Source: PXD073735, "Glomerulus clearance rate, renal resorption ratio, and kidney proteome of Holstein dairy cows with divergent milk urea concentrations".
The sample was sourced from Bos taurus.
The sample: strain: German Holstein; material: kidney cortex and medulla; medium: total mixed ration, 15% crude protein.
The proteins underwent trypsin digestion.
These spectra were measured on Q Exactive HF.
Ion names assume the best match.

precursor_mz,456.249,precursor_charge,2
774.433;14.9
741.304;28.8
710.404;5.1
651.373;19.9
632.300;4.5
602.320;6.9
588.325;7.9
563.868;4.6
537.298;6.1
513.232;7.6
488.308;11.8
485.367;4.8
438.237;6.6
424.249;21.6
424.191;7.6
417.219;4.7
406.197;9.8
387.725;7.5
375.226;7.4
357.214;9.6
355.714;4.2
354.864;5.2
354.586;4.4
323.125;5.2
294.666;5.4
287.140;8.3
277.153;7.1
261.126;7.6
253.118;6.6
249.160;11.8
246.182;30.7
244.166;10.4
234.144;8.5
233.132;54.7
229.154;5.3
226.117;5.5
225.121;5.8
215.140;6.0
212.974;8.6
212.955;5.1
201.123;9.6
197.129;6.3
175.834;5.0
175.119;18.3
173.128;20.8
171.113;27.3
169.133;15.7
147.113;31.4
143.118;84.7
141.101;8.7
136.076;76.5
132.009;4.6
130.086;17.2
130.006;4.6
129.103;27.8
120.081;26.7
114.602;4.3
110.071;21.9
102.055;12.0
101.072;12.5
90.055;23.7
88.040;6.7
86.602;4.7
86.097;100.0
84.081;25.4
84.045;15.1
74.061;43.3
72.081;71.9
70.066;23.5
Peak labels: 72.081 [imm V], 84.045 [imm E-18], 84.081 [imm K-17], 86.097 [imm L/I], 102.055 [imm E], 129.103 [y1-18], 130.086 [y1-17], 136.076 [imm Y], 147.113 [y1], 197.129 [b2-64], 229.154 [y2-17], 233.132 [a2], 246.182 [y2], 261.126 [b2], 357.214 [y3-18], 375.226 [y3], 406.197 [int(YIE)], 424.191 [b3], 424.249 [parent-64^2], 488.308 [y4], 602.320 [b5-64], 651.373 [y5]
First choice: M[Oxidation]IYIEVK
ID confidence: 99%
Could also be: n/a
Modifications: oxidation on M1 | Molecular formula: C42H70N8O12S | Bond coverage: 5 of 6 | Protein's organism: Bos taurus | Observed mass: 910.483 Da | Stretches of unproven order: M1-I2